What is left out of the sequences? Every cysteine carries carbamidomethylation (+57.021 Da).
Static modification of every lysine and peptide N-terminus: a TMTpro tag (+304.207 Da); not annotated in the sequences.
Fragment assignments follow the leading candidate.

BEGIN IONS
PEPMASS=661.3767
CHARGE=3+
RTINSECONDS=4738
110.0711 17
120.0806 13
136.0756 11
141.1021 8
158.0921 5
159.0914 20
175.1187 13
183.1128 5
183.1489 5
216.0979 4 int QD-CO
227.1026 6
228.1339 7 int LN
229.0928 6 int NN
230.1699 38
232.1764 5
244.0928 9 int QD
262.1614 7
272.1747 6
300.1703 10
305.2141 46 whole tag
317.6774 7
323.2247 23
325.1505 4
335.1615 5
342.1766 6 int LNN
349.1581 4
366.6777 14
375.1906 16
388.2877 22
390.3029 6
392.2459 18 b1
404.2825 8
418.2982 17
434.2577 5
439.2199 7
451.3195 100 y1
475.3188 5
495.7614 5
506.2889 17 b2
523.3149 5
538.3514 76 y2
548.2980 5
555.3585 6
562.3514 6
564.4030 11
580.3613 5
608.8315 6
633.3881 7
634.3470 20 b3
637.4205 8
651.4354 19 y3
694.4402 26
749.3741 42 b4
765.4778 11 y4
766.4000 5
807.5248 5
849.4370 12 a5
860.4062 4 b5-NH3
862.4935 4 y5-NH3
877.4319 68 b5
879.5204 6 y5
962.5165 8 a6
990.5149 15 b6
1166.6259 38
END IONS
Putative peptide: SNQDQILNNLSK (very strong, 99%)
PTMs: only the fixed ones; Error: -0.3 ppm; Order not fixed by the main ion series: none

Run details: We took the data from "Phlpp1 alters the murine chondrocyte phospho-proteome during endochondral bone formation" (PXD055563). The biological source of the sample is Mus musculus. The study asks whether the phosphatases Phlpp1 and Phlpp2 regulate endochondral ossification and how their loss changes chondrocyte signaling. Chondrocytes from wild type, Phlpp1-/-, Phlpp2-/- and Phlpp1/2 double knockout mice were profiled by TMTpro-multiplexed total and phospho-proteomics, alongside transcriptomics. Recorded for this sample: material: chondrocytes; extract: total protein (unenriched); fraction: 05. Digested with trypsin. MS/MS acquired on Orbitrap Fusion Lumos.